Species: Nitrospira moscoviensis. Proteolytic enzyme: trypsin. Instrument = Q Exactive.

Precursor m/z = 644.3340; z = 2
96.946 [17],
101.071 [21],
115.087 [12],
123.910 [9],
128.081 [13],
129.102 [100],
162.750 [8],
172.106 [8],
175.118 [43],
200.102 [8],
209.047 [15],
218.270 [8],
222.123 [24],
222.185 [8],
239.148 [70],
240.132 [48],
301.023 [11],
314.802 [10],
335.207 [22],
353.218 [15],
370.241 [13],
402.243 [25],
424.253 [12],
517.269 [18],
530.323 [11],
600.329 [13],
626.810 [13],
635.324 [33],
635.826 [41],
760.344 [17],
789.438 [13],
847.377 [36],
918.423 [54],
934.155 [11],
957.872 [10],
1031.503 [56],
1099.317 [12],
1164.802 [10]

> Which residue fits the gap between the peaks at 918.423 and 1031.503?
A difference of 113.080 is observed; it matches leucine or isoleucine (L/I), residue mass 113.084.

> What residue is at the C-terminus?
R, arginine.

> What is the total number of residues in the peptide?
Residue count: 11.

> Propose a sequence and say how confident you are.
QKLASQDDLNR 99%

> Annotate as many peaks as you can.
a1 at 101.071 | y1 at 175.118 | b2-H2O at 239.148 | b2-NH3 at 240.132 | b3-NH3 at 353.218 | b3 at 370.241 | y3 at 402.243 | b4-NH3 at 424.253 | y4 at 517.269 | prec-H2O^2 at 635.324 | prec-NH3^2 at 635.826 | y6 at 760.344 | y7 at 847.377 | y8 at 918.423 | y9 at 1031.503

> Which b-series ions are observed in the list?
b3.

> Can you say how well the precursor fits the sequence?
-3.4 ppm, based on a calculated m/z of 644.3362.

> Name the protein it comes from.
Putative Cell division protein ZapB (NITMOv2_4173, A0A0K2GHV9), residues 39 to 49.

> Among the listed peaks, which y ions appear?
y1, y3, y4, y6, y7, y8 and y9.